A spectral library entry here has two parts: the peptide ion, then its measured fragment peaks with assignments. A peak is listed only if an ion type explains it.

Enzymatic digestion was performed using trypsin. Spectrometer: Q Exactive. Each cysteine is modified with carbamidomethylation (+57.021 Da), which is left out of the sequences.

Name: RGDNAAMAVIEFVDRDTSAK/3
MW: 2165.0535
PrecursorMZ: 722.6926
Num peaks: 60
171.113 3 int(AV)
201.123 6 y2-NH3
215.139 3 int(IE-CO)
218.151 21 y2
243.134 9 int(IE)
293.142 7 b6++
301.116 8 int(DNA)
305.183 10 y3
329.157 14 b3
339.183 28 y6++
358.662 22 b7++
385.669 6 b8-NH3++
394.182 38 b8++
406.230 32 y4
443.715 23 b9++
446.234 3 y8++
500.260 8 b10++
514.239 4 b5
519.768 21 y9++
575.286 4 y10-H2O++
584.287 12 y10++
585.276 36 b6
640.829 26 y11++
677.359 9 y6
690.361 9 y12++
716.317 50 b7
716.688 19 precursor-H2O+++
717.023 31 precursor-NH3+++
725.881 6 y13++
759.359 8 a8
787.354 97 b8
792.390 17 y7
823.414 3 b15++
858.434 17 a9
872.412 8 b16-NH3++
880.927 72 b16++
886.422 100 b9
891.457 27 y8
919.464 3 y17++
922.441 3 b17-H2O++
931.452 13 b17++
965.956 15 b18-H2O++
974.966 28 b18++
996.487 37 y19-H2O++
999.506 18 b10
1001.488 7 b19-H2O++
1001.973 3 b19-NH3++
1010.485 47 b19++
1020.518 5 y9-H2O
1021.490 8 y9-NH3
1038.525 49 y9
1128.555 26 b11
1149.550 18 y10-H2O
1167.570 61 y10
1262.637 3 y11-H2O
1275.619 3 b12
1280.652 48 y11
1379.722 7 y12
1450.771 4 y13
1489.723 13 b14
Conf.: 99%

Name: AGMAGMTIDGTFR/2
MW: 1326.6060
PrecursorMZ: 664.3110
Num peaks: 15
101.071 7 a2
104.054 100 immonium M
120.082 21 immonium F
175.120 22 y1
203.085 8 int(MA)
260.107 55 b3
388.164 9 b5
480.259 57 y4
595.286 50 y5
655.302 22 precursor-H2O++
708.368 31 y6
809.418 72 y7
940.455 13 y8
997.481 93 y9
1068.505 36 y10
Conf.: 99%